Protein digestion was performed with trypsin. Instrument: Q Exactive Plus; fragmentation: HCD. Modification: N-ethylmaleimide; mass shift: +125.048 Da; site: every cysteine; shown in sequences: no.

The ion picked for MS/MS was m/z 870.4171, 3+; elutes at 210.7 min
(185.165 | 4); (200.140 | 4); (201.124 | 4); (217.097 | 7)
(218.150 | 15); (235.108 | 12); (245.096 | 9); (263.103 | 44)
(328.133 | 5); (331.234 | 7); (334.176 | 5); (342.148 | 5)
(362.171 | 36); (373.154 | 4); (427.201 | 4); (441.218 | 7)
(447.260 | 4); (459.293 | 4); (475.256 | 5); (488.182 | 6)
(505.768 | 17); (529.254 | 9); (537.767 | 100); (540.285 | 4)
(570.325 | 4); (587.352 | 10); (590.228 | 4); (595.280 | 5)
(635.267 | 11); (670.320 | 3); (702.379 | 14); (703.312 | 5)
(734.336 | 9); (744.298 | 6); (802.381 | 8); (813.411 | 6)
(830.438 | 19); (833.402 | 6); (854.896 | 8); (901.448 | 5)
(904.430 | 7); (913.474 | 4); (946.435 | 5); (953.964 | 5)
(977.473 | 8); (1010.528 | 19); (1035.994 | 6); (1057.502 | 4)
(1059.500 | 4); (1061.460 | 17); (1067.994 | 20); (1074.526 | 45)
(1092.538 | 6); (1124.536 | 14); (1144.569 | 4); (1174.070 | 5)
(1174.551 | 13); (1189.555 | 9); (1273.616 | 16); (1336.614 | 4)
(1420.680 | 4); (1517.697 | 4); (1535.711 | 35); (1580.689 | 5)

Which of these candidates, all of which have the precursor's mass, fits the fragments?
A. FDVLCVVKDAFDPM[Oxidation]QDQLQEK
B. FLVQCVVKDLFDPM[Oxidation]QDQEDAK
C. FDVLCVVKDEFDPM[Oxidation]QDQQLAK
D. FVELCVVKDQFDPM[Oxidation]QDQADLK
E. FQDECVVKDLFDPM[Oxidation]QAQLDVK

Best fit: C
Match counts for b and y ions: 14 for A, 3 for B, 29 for C, 0 for D and 1 for E.

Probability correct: 0.99
Identified fragments: 537.77 (y9^2) | 1074.53 (y9) | 263.10 (b2) | 362.17 (b3) | 1535.71 (b12) | 1067.99 (y17^2) | 830.44 (y7) | 1010.53 (y9-CH4SO) | 505.77 (y9-CH4SO^2) | 1273.62 (b10) | 218.15 (y2) | 702.38 (y6) | 1124.54 (y18^2) | 235.11 (a2) | 587.35 (y5) | 529.25 (y9-NH3^2) | 1189.56 (y10) | 245.10 (b2-H2O) | 854.90 (y14^2) | 977.47 (y8) | 802.38 (b6) | 331.23 (y3) | 441.22 (internal-VLC) | 904.43 (y15^2) | 1035.99 (y17-CH4SO^2) | 813.41 (y7-NH3) | 488.18 (internal-DPM[Oxidation]Q) | 1092.54 (y18-CH4SO^2) | 744.30 (internal-PM[Oxidation]QDQQ) | 334.18 (a3) | 703.31 (b5) | 1580.69 (y13) | 953.96 (y16^2) | 595.28 (y10^2) | 475.26 (b4) | 342.15 (internal-LC) | 901.45 (b7) | 328.13 (internal-CV) | 1174.07 (y19^2) | 1420.68 (b11) | 1144.57 (b9) | 459.29 (y4) | 913.47 (y8-CH4SO) | 540.29 (internal-VLCV) | 373.15 (internal-PM[Oxidation]Q) | 1517.70 (b12-H2O) | 427.20 (internal-CVV) | 1336.61 (y11) | 1057.50 (y9-NH3) | 200.14 (y2-H2O) | 447.26 (a4) | 570.33 (y5-NH3) | 201.12 (y2-NH3)